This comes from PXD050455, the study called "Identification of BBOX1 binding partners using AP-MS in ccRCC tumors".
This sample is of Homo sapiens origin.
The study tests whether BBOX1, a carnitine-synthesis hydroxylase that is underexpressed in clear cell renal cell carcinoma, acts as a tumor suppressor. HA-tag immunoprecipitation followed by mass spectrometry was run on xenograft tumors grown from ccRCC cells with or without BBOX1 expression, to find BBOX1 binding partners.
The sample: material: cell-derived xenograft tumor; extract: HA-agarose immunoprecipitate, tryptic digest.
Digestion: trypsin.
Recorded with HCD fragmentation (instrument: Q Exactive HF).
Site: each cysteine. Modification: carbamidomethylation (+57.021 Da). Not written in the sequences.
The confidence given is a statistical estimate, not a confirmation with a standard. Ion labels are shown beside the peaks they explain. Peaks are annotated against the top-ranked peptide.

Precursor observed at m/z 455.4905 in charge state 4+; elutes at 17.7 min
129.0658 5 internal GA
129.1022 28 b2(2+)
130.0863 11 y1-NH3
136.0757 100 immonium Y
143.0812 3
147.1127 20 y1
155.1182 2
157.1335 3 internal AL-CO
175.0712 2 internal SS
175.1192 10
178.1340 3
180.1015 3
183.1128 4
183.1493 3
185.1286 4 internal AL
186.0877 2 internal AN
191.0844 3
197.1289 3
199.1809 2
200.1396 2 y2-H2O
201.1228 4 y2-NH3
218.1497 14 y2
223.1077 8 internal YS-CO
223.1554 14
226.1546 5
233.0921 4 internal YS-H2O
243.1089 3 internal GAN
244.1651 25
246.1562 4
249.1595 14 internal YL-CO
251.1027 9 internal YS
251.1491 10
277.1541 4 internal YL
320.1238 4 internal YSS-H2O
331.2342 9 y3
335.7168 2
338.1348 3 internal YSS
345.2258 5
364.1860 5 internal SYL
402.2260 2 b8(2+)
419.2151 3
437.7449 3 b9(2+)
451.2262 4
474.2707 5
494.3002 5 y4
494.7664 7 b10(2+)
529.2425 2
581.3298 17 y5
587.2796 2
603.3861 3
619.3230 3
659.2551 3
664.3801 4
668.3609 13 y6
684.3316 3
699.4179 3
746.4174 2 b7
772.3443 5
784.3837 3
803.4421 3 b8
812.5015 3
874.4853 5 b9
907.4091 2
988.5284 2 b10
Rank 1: KKALSSMGANYSSYLAK (99%)
Elemental formula: C80H131N21O25S | Calculated mass: 1817.9346 Da | Matched intensity: 68% | Backbone bonds with an ion: 11 of 16 | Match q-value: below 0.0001 | Protein: Troponin T, fast skeletal muscle (TNNT3, P45378) | Precursor neutral mass: 1817.933 Da | Stretches of unproven order: A3-M7